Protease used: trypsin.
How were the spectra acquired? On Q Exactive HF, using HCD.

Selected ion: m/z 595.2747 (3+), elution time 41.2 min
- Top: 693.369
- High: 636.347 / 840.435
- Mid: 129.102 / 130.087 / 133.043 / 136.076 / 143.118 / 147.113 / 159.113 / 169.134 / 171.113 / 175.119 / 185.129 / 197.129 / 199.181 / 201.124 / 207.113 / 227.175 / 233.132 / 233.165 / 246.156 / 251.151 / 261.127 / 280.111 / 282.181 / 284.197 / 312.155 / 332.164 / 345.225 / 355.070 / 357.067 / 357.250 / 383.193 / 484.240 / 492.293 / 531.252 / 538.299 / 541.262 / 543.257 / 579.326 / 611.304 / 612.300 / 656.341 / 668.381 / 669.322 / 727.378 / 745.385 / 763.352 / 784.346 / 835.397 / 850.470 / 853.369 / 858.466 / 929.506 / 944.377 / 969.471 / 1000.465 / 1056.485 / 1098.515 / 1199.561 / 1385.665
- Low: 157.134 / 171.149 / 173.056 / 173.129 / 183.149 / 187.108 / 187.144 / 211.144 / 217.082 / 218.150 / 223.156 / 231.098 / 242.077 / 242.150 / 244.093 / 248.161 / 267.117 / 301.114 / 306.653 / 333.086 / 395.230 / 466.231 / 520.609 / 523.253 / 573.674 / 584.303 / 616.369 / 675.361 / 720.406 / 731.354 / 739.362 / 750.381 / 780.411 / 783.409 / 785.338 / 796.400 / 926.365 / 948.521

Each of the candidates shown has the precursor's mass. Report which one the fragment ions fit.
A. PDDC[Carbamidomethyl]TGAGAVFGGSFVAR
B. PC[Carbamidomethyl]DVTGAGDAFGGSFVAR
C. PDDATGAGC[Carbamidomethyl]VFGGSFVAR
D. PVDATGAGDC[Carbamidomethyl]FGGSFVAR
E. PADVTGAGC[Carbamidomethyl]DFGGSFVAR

Candidate D. Matched ions (b and y): 9 for A, 9 for B, 10 for C, 18 for D and 14 for E.

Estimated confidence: 0.99
Fragment assignments:
| m/z | ion |
|---|---|
| 133.04 | immonium C(cam) |
| 169.13 | a2+ |
| 175.12 | y1+ |
| 197.13 | b2+ |
| 244.09 | internal-AGD |
| 246.16 | y2+ |
| 301.11 | internal-GAGD |
| 312.16 | b3+ |
| 333.09 | internal-GDC[Carbamidomethyl] |
| 345.23 | y3+ |
| 383.19 | b4+ |
| 466.23 | b5-H2O+ |
| 484.24 | b5+ |
| 492.29 | y4+ |
| 523.25 | b6-H2O+ |
| 541.26 | b6+ |
| 579.33 | y5+ |
| 584.30 | a7+ |
| 612.30 | b7+ |
| 636.35 | y6+ |
| 669.32 | b8+ |
| 675.36 | y7-H2O+ |
| 693.37 | y7+ |
| 784.35 | b9+ |
| 785.34 | y16-H2O++ |
| 840.44 | y8+ |
| 926.37 | b10-H2O+ |
| 944.38 | b10+ |
| 1000.47 | y9+ |